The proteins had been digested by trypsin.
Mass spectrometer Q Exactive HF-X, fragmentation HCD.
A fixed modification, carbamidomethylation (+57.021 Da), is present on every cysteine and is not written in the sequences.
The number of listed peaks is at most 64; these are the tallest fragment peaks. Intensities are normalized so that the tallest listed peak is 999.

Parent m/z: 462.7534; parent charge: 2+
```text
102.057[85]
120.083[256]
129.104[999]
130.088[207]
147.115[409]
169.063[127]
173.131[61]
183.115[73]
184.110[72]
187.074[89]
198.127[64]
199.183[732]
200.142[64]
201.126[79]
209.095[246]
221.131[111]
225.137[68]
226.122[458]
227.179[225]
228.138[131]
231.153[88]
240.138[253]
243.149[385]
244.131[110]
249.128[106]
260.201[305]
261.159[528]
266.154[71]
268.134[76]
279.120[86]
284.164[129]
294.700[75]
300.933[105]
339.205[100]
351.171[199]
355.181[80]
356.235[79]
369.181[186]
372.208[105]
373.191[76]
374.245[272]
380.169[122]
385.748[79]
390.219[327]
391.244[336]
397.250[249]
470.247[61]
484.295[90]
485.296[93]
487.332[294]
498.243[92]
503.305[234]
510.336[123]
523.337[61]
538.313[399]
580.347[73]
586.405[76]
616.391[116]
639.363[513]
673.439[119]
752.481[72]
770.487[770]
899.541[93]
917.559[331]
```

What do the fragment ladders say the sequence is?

The precursor ion at m/z 462.7534 carries charge 2+, so its neutral mass is 923.492 Da.

y series read C-terminus first; origin at water plus a proton (19.018):
y1 147.115: +128.097 = K
y2 260.201: +113.086 = L/I
y3 391.244: +131.043 = M
y4 538.313: +147.069 = F
y5 639.363: +101.050 = T
From the last y ion to the intact peptide (MH+): 285.14 = a gap (could be E + R, or V + W, in either order)

The steps fix [gap 285.14]TFMLK, where a mass stands for residues that they leave open. Leu and Ile weigh the same, so both are written L.

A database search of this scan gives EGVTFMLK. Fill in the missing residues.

The gap of 285.14 is EGV, calculated 285.132.
The whole peptide comes to 923.479 Da, against 923.492 measured.

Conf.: almost certain, 99%
Ion assignments:
y1	147.115
y2	260.201
y3	391.244
y4	538.313
y5	639.363
b2	187.074
y1-H2O	129.104
y1-NH3	130.088
b2-H2O	169.063
b3-H2O	268.134
b4-H2O	369.181
a1	102.057
int(TFM)	380.169
imm F	120.083
Probably mixed in: ILNKFPSVLINK (3+), giving b2 227.179, y2 261.159, y3 374.245, y4 487.332, y5 586.405, b5 616.391, y6 673.439, y7 770.487, y8 917.559